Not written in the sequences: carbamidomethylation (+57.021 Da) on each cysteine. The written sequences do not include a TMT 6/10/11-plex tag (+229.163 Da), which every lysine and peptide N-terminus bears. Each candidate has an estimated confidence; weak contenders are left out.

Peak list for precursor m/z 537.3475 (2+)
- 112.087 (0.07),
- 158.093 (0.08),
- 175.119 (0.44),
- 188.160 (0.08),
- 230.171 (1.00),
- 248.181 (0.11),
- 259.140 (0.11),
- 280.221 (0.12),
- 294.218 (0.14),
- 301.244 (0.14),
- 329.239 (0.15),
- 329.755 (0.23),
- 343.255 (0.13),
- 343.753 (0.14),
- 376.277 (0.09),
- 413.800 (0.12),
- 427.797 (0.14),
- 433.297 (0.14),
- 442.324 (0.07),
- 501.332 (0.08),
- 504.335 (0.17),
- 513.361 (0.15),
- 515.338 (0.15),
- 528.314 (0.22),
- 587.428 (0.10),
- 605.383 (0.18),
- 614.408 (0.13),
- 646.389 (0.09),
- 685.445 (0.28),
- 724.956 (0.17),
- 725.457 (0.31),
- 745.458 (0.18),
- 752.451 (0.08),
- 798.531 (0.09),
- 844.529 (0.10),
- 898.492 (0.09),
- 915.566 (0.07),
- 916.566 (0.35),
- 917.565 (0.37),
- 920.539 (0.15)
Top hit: VVSVALTR
Chance of being right: 99%
Modifications: only the fixed ones; Calculated mass: 1072.6807 Da; Precursor mass error: -0.3 ppm; Explained intensity: 42%; Protein: Threonine synthase (Synpcc7942_1782, Q31MA7); Residues: 121-128; Observed mass: 1072.680 Da; Order not fixed by the main ion series: none
Matched peaks:
175.119 y(1)
646.389 y(6)
745.458 y(7)
329.239 b(1)
515.338 b(3)
614.408 b(4)
685.445 b(5)
798.531 b(6)
158.093 y(1)-NH3
259.140 y(2)-NH3
301.244 a(1)
112.087 immonium R-NH3
230.171 whole tag
Probably mixed in: KVPAFTAGK (3+), giving y(1) 376.277, y(2) 433.297, y(3) 504.335, y(4) 605.383, y(5) 752.451, y(7) 920.539

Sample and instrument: The sample comes from Synechococcus elongatus PCC 7942 = FACHB-805. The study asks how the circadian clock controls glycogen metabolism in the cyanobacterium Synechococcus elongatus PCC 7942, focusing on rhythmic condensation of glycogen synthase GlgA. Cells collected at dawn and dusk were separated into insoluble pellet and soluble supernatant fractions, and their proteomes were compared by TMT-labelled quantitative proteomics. Pellet and supernatant proteins chloroform-methanol extracted, trypsin digested, TMT labelled and fractionated; nano C18 Reprosil column, 180 min ACN gradient, Orbitrap Fusion Lumos DDA top20 HCD. Experimental condition: strain: PCC 7942; time: dusk; extract: soluble supernatant fraction. Digestion enzyme: trypsin. Fragmentation: HCD; instrument: Orbitrap Fusion Lumos.